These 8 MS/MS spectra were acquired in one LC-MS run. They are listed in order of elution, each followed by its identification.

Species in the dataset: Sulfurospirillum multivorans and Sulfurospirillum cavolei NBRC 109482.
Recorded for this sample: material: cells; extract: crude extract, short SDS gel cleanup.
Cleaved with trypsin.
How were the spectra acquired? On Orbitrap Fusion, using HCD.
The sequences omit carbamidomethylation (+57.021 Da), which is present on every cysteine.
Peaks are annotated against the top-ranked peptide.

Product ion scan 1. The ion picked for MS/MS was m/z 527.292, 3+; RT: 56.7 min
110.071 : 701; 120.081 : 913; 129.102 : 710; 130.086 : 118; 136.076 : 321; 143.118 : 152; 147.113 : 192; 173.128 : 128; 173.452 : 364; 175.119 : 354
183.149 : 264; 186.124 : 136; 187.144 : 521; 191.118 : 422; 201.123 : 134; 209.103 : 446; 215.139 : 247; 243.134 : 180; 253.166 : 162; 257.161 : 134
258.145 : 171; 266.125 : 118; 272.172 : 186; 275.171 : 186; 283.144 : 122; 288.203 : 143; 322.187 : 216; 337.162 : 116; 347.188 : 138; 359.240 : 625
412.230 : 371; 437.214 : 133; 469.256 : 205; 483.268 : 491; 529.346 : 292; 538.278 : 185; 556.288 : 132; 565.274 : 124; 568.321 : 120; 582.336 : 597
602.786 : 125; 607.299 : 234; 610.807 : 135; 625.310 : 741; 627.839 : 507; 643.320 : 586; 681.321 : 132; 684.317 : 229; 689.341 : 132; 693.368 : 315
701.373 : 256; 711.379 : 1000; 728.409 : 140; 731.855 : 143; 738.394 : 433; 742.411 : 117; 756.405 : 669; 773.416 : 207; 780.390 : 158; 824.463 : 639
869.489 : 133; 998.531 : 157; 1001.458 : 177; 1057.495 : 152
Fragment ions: imm(H) at 110.07 | imm(F) at 120.08 | y1-H2O at 129.10 | y1-NH3 at 130.09 | y1 at 147.11 | int(SL-CO) at 173.13 | int(SL) at 201.12 | b2 at 209.10 | int(LE-CO) at 215.14 | int(LE) at 243.13 | y2-H2O at 257.16 | y2-NH3 at 258.15 | int(HQ) at 266.13 | y2 at 275.17 | b3 at 322.19 | int(AHQ) at 337.16 | y6-H2O++ at 347.19 | y3 at 412.23 | int(EVAH) at 437.21 | b4 at 469.26 | y4 at 483.27 | b5-H2O at 538.28 | b5 at 556.29 | y5 at 582.34 | b6-H2O at 625.31 | b6 at 643.32 | y6-H2O at 693.37 | y6 at 711.38 | a7 at 728.41 | b7-H2O at 738.39 | b7 at 756.41 | y7 at 824.46 | b8 at 869.49 | b9 at 998.53
Putative peptide: HALFSSLLEVAHQK
How sure: 0.99
Stretches of unproven order: H1-A2

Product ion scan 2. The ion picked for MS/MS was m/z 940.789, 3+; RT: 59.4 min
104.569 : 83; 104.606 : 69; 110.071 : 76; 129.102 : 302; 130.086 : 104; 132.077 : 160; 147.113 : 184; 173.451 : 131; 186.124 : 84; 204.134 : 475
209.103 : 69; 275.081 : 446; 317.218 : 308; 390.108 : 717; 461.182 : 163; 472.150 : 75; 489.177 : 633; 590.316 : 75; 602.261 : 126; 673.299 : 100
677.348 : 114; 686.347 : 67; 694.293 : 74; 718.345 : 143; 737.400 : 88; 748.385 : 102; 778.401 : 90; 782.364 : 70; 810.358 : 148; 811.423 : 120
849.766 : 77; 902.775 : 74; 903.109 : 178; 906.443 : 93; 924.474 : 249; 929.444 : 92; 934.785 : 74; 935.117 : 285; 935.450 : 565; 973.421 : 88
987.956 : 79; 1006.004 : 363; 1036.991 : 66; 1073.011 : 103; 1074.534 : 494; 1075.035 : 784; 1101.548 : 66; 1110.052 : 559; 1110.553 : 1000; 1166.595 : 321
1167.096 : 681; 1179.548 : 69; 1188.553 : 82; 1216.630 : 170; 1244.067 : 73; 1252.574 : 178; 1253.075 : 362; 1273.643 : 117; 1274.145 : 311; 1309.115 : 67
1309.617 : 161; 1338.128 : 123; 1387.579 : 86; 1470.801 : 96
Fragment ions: imm(H) at 110.07 | y1-H2O at 129.10 | y1-NH3 at 130.09 | y1 at 147.11 | y2-H2O at 186.12 | y2 at 204.13 | int(AH) at 209.10 | b2 at 275.08 | y3 at 317.22 | b3 at 390.11 | a4 at 461.18 | b4-NH3 at 472.15 | b4 at 489.18 | y6 at 590.32 | b5 at 602.26 | b6 at 673.30 | y7 at 677.35 | y14++ at 737.40 | y8 at 748.39 | a7 at 782.36 | b7 at 810.36 | y25+++ at 902.78 | y25+++ M+1 at 903.11 | y18++ at 924.47 | precursor-H2O+++ at 934.79 | precursor-NH3+++ at 935.12 | precursor-NH3+++ M+1 at 935.45 | b8 at 973.42 | y19++ at 1006.00 | b18++ at 1036.99 | y20++ at 1074.53 | y20++ M+1 at 1075.04 | y21-NH3++ at 1101.55 | y21++ at 1110.05 | y21++ M+1 at 1110.55 | y22++ at 1166.60 | y22++ M+1 at 1167.10 | b22-NH3++ at 1179.55 | b23-NH3++ at 1244.07 | b23++ at 1252.57 | b23++ M+1 at 1253.08 | y24++ at 1273.64 | y24++ M+1 at 1274.15 | b24++ at 1309.12 | b24++ M+1 at 1309.62
Putative peptide: NCDVIAHYSTGELLRDEVASGSELGK
How sure: 0.99
Stretches of unproven order: S9-E12, L13-V18, G21-E23

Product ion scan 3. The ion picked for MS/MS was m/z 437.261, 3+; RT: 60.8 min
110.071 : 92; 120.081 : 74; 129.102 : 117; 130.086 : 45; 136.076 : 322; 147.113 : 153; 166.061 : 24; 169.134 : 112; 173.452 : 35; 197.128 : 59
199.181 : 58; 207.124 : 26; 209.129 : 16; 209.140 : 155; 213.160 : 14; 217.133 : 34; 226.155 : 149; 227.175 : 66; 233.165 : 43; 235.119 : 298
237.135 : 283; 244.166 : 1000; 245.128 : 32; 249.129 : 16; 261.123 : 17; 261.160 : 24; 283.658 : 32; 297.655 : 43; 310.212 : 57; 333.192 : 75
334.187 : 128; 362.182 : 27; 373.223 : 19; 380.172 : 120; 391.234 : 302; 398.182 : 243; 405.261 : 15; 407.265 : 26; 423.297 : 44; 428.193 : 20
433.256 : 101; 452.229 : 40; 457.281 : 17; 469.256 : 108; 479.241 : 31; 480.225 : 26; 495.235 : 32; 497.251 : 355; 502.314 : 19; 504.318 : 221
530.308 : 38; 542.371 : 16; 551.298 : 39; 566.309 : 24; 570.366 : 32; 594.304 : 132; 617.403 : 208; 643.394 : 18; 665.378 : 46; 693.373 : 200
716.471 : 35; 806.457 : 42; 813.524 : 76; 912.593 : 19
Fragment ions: imm(H) at 110.07 | imm(F) at 120.08 | y1-H2O at 129.10 | y1-NH3 at 130.09 | imm(Y) at 136.08 | y1 at 147.11 | int(VP-CO) at 169.13 | int(VP) at 197.13 | int(IL-CO) at 199.18 | int(PH-CO) at 207.12 | int(HV-CO) at 209.14 | int(VI) at 213.16 | int(FP-CO) at 217.13 | y2-H2O at 226.16 | int(IL) at 227.18 | int(LF-CO) at 233.17 | int(PH) at 235.12 | int(HV) at 237.14 | y2 at 244.17 | int(FP) at 245.13 | b4++ at 249.13 | b2 at 261.12 | int(LF) at 261.16 | b5++ at 297.66 | int(PVI) at 310.21 | int(PHV) at 334.19 | y3-H2O at 373.22 | b3-H2O at 380.17 | y3 at 391.23 | b3 at 398.18 | y7++ at 407.27 | int(PVIL) at 423.30 | int(HVPV) at 433.26 | a4 at 469.26 | b4-H2O at 479.24 | b4 at 497.25 | y4 at 504.32 | int(PHVPV) at 530.31 | a5 at 566.31 | int(PVILF) at 570.37 | b5 at 594.30 | y5 at 617.40 | int(PHVPVI) at 643.39 | a6 at 665.38 | b6 at 693.37 | y6 at 716.47 | b7 at 806.46 | y7 at 813.52 | y8 at 912.59
Putative peptide: YPHVPVILFPK
How sure: 0.99
Stretches of unproven order: Y1-P2

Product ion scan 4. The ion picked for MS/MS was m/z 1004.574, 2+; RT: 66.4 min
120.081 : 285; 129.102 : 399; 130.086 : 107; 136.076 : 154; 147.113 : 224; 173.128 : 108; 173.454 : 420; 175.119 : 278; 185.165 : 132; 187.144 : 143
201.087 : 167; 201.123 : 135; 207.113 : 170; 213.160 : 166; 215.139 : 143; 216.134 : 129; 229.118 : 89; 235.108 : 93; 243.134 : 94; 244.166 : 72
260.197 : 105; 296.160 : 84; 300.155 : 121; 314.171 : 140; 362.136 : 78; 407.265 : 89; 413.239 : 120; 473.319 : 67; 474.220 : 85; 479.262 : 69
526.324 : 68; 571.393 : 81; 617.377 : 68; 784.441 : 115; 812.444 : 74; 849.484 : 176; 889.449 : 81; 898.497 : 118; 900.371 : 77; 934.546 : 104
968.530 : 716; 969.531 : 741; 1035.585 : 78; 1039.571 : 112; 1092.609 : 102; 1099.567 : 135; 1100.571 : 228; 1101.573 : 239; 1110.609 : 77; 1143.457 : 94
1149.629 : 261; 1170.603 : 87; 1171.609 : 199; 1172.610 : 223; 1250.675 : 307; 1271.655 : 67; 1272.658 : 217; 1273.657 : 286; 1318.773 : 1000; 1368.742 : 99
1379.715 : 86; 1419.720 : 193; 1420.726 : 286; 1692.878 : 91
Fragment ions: imm(F) at 120.08 | y1-H2O at 129.10 | y1-NH3 at 130.09 | y1 at 147.11 | a2 at 185.17 | b2 at 213.16 | y2 at 260.20 | y3 at 407.27 | y13++ at 784.44 | y15++ at 898.50 | y11 at 1368.74
Putative peptide: IVIDAKDEFLDKTLFLK
How sure: 0.90
Stretches of unproven order: I1-V2, I3-D4, A5-K6, D7-L14
Probable co-eluting peptide: GTSDLLFTAMPVNGAGVAQR/2 at m/z 1003.01, with y1 at 175.12 | b5 at 474.22 | y10 at 968.53 | y11 at 1099.57 | y12 at 1170.60 | y13 at 1271.66

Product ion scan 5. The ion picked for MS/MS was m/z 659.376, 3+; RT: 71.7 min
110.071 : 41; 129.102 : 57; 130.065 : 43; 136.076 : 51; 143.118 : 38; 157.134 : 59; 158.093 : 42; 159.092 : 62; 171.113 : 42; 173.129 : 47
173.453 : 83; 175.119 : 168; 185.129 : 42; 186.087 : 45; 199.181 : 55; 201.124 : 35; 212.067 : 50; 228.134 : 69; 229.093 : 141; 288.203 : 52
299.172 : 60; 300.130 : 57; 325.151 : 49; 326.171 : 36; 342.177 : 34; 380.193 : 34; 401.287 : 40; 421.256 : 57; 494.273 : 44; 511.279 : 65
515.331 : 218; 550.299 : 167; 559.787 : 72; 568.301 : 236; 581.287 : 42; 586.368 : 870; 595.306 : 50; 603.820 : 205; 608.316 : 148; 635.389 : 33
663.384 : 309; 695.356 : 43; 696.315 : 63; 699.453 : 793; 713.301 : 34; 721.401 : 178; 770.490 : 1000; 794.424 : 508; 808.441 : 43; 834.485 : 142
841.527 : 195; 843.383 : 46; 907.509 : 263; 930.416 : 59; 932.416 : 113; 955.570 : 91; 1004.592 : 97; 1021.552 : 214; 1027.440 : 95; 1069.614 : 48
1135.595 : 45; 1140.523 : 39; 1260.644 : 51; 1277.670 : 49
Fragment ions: imm(H) at 110.07 | a2 at 143.12 | int(AI-CO) at 157.13 | y1-NH3 at 158.09 | b2 at 171.11 | y1 at 175.12 | int(AI) at 185.13 | int(NA) at 186.09 | int(IN) at 228.13 | int(NN) at 229.09 | y2 at 288.20 | int(IAN) at 299.17 | int(NNA) at 300.13 | int(INN) at 342.18 | int(IHE) at 380.19 | y3 at 401.29 | b4 at 421.26 | b9++ at 511.28 | y4 at 515.33 | b5 at 550.30 | b10-NH3++ at 559.79 | b10++ at 568.30 | y5 at 586.37 | b11-NH3++ at 595.31 | b11++ at 603.82 | a6 at 635.39 | b6 at 663.38 | y6 at 699.45 | y7 at 770.49 | b7 at 794.42 | y8 at 841.53 | b8 at 907.51 | y9 at 955.57 | b9 at 1021.55 | y10 at 1069.61 | b10 at 1135.60 | b12-NH3 at 1260.64 | b12 at 1277.67
Putative peptide: VAIHEIMINNAAIANLIR
How sure: 0.99
Stretches of unproven order: V1-A2, I3-H4
Probable co-eluting peptide: FAHENNWAGIIINGYVR/3 at m/z 658.67, with y4 at 494.27 | y5 at 608.32 | b6 at 713.30 | y6 at 721.40 | y7 at 834.49 | y9 at 1004.59 | b9 at 1027.44 | b10 at 1140.52

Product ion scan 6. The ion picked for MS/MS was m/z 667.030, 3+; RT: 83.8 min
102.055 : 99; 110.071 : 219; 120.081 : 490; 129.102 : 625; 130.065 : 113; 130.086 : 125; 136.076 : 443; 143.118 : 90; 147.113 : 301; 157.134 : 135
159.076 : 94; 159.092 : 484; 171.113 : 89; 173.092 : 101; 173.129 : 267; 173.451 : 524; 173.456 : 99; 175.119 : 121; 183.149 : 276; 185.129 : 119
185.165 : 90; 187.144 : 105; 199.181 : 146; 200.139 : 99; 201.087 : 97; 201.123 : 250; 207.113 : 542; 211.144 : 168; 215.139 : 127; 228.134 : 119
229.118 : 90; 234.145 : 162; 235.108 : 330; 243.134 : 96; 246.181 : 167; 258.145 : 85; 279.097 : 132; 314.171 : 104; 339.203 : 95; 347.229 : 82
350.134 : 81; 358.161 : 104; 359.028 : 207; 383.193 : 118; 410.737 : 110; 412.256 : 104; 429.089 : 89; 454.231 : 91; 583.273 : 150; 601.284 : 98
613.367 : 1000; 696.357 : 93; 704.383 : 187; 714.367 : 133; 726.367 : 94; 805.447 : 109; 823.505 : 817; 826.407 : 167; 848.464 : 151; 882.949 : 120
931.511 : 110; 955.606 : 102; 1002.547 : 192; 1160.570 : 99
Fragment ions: a1 at 102.06 | y1-H2O at 129.10 | y1-NH3 at 130.09 | imm(Y) at 136.08 | y1 at 147.11 | a2 at 173.09 | b2 at 201.09 | y2-NH3 at 258.15 | int(LAE) at 314.17 | int(PLQ) at 339.20 | int(YDA) at 350.13 | b4-H2O at 383.19 | y7++ at 412.26 | b5-H2O at 454.23 | b6-H2O at 583.27 | b6 at 601.28 | y5 at 613.37 | b7-H2O at 696.36 | b7 at 714.37 | y7 at 823.51
Putative peptide: EASLAEIYDALPIPLQQK
How sure: 0.90
Stretches of unproven order: E1-A2, S3-E6, Y8-L11, P12-I13, P14-Q17

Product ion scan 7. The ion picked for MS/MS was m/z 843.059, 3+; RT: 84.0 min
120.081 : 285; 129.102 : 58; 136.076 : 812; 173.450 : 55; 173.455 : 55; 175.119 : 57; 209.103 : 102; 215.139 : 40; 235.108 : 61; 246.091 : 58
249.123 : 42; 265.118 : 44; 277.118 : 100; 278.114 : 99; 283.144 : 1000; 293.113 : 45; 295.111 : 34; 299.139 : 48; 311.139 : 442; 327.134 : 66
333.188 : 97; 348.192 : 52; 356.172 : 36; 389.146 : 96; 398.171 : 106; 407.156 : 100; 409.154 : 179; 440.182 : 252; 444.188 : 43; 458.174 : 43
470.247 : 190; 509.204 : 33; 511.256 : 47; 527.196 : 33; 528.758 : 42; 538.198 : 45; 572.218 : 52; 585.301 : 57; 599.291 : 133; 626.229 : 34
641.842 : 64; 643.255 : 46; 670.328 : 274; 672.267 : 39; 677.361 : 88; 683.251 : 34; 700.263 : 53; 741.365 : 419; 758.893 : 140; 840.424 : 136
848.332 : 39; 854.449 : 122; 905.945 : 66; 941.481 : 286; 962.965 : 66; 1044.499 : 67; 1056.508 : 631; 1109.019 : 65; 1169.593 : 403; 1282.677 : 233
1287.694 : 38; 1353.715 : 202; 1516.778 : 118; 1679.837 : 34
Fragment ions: imm(F) at 120.08 | imm(Y) at 136.08 | y1 at 175.12 | int(YA) at 235.11 | int(NM) at 246.09 | int(FE-CO) at 249.12 | int(EY-CO) at 265.12 | int(FE) at 277.12 | int(YN) at 278.11 | a2 at 283.14 | int(EY) at 293.11 | int(MY) at 295.11 | int(YY-CO) at 299.14 | b2 at 311.14 | int(YY) at 327.13 | y3 at 333.19 | int(YAL) at 348.19 | int(EYN-H2O) at 389.15 | int(YYA) at 398.17 | int(EYN) at 407.16 | int(YNM) at 409.15 | b3 at 440.18 | int(MYY) at 458.17 | y4 at 470.25 | int(YYAL) at 511.26 | y10++ at 528.76 | int(EYNM) at 538.20 | int(YNMY) at 572.22 | y11++ at 585.30 | y5 at 599.29 | y12++ at 641.84 | y6 at 670.33 | y13++ at 677.36 | b5-NH3 at 700.26 | y7 at 741.37 | y14++ at 758.89 | y15++ at 840.42 | b6 at 848.33 | y8 at 854.45 | y16++ at 905.95 | y9 at 941.48 | y17++ at 962.97 | y18++ at 1044.50 | y10 at 1056.51 | y19++ at 1109.02 | y11 at 1169.59 | y12 at 1282.68 | y13 at 1353.72 | y14 at 1516.78 | y15 at 1679.84
Putative peptide: YFEYNMYYALIDSLAAEHSAR
How sure: 0.99
Stretches of unproven order: Y1-F2, S19-A20

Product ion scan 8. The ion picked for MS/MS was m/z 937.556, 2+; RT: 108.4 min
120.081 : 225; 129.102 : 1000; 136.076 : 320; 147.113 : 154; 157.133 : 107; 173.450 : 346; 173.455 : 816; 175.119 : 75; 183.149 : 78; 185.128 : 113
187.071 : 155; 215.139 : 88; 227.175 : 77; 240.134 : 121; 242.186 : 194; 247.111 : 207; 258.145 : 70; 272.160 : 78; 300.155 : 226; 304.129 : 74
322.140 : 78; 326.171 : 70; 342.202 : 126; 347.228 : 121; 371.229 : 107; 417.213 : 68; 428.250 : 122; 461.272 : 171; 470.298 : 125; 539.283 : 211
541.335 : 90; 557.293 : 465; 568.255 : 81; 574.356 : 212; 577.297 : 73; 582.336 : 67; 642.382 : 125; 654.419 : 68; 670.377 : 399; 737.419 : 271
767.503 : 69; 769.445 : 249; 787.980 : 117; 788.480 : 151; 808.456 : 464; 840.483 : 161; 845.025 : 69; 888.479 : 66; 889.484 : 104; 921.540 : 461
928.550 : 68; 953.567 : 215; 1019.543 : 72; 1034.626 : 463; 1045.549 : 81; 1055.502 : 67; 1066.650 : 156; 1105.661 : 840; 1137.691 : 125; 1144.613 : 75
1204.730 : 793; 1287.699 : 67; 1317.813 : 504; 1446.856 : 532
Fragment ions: y1-H2O at 129.10 | imm(Y) at 136.08 | y1 at 147.11 | int(AL-CO) at 157.13 | int(AL) at 185.13 | b2 at 187.07 | int(LI) at 227.18 | int(KE-H2O) at 240.13 | y2-H2O at 242.19 | int(KE) at 258.15 | a3 at 272.16 | b3 at 300.16 | int(EIV) at 342.20 | y3 at 347.23 | int(EIK) at 371.23 | b4 at 428.25 | y4 at 461.27 | int(KEIV) at 470.30 | b5-H2O at 539.28 | b5 at 557.29 | y5 at 574.36 | a6 at 642.38 | b6 at 670.38 | y6 at 737.42 | b7 at 769.45 | y14++ at 787.98 | y14++ M+1 at 788.48 | y7 at 808.46 | b8 at 840.48 | y8 at 921.54 | precursor-H2O++ at 928.55 | b9 at 953.57 | y9 at 1034.63 | b10 at 1066.65 | y10 at 1105.66 | b11 at 1137.69 | y11 at 1204.73 | y12 at 1317.81 | y13 at 1446.86
Putative peptide: GEIKEIVALIAYLNSLK
How sure: 0.99
Stretches of unproven order: G1-E2, S15-L16